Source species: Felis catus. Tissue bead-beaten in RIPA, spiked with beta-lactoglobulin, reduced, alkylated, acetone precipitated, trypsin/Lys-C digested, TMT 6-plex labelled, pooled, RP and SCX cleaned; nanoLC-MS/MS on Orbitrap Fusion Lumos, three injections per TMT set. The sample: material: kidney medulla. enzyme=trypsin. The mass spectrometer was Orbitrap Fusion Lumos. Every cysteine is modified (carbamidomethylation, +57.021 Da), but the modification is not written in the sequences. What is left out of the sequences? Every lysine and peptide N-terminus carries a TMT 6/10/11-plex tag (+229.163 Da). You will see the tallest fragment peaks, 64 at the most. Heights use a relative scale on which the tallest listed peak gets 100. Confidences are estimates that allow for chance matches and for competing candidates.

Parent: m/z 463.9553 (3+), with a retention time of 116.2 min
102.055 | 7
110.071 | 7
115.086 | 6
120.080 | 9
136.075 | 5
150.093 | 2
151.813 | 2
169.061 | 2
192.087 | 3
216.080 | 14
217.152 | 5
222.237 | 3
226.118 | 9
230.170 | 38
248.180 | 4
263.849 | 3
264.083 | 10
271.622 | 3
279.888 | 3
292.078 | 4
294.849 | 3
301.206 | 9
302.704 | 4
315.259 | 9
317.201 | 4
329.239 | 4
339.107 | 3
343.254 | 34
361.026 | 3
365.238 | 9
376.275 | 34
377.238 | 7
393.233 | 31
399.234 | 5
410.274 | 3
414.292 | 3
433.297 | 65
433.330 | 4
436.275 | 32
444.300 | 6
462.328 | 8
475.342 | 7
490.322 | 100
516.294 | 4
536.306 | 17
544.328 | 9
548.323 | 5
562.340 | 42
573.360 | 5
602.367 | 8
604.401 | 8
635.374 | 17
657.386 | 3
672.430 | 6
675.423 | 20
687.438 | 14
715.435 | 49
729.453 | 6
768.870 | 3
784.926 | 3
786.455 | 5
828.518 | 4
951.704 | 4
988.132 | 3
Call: LFPQLEGK (prob. 0.99)
Molecular formula: C60[13C]8H110N12[15N]2O16; Matched intensity: 60%; Bond coverage: 6 of 7; From protein: All-trans-retinol 13,14-reductase (RETSAT, A0ABI7W0M5); Residues: 507-514; Protein's organism: Felis catus; Observed mass: 1388.844 Da; Residues the ladder does not order: P3-Q4
Fragment assignments: 102.055 imm. E, 120.080 imm. F, 217.152 y2²⁺, 226.118 internal-PQ, 230.170 tag ion, 315.259 a1, 343.254 b1, 376.275 y1, 433.297 y2, 462.328 a2, 490.322 b2, 544.328 y3-H2O, 562.340 y3, 675.423 y4, 687.438 a4, 715.435 b4, 786.455 y5-NH3, 828.518 b5